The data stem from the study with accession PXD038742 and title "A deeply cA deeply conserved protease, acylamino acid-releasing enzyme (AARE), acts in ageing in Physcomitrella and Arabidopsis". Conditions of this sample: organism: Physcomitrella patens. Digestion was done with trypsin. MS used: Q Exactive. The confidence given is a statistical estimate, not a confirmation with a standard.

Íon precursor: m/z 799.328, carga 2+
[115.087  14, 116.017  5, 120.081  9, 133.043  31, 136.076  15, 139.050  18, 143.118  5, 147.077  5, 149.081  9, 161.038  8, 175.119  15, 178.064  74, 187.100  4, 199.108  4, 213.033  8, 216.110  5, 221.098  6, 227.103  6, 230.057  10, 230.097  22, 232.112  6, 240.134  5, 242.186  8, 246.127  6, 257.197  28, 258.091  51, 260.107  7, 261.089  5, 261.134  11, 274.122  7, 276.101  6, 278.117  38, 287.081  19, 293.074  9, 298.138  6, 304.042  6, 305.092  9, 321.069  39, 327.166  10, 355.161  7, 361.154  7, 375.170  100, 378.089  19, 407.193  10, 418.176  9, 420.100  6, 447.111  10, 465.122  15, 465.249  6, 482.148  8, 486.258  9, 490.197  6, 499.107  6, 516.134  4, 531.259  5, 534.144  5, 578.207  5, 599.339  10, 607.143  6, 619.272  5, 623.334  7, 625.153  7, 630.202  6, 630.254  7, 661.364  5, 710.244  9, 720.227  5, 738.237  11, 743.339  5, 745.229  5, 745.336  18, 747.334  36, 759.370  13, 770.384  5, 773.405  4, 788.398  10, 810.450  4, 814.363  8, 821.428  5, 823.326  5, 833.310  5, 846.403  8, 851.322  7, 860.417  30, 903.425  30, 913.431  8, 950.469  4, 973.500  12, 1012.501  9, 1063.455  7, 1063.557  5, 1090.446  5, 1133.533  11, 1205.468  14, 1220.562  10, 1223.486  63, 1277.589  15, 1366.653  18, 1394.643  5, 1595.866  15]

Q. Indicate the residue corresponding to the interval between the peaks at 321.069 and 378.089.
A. The residue mass of glycine (G) is 57.021, which matches the gap of 57.020.

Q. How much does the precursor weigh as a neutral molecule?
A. 1596.641 Da = 2 × (m/z − 1.00728).

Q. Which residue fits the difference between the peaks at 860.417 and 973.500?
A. A difference of 113.083 is observed; it matches leucine or isoleucine (L/I), residue mass 113.084.

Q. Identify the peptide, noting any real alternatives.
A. C(cam)C(cam)GSC(cam)ILKEDPC(cam)V
Confidence: 99%
Close rivals: none in contention

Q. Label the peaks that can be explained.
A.
- 278.12: y(2)
- 375.17: y(3)
- 490.20: y(4)
- 747.33: y(6)
- 860.42: y(7)
- 973.50: y(8)
- 1133.53: y(9)
- 1220.56: y(10)
- 1277.59: y(11)
- 321.07: b(2)
- 378.09: b(3)
- 465.12: b(4)
- 625.15: b(5)
- 738.24: b(6)
- 851.32: b(7)
- 1223.49: b(10)
- 260.11: y(2)-H2O
- 447.11: b(4)-H2O
- 607.14: b(5)-H2O
- 720.23: b(6)-H2O
- 833.31: b(7)-H2O
- 1090.45: b(9)-H2O
- 1205.47: b(10)-H2O
- 133.04: a(1)
- 293.07: a(2)
- 710.24: a(6)
- 823.33: a(7)
- 287.08: C(cam)GS-H2O internal
- 305.09: C(cam)GS internal
- 361.15: SC(cam)I internal
- 418.18: GSC(cam)I internal
- 486.26: LKED internal

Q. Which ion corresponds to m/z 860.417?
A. The annotation at m/z 860.417 is y(7), which stands for the last 7 residues (LKEDPCV), charge 1+.

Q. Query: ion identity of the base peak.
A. Identity of m/z 375.170: y(3) - the last 3 residues (PCV), charge 1+.

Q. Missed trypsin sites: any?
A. Number missed: 1, directly after K8.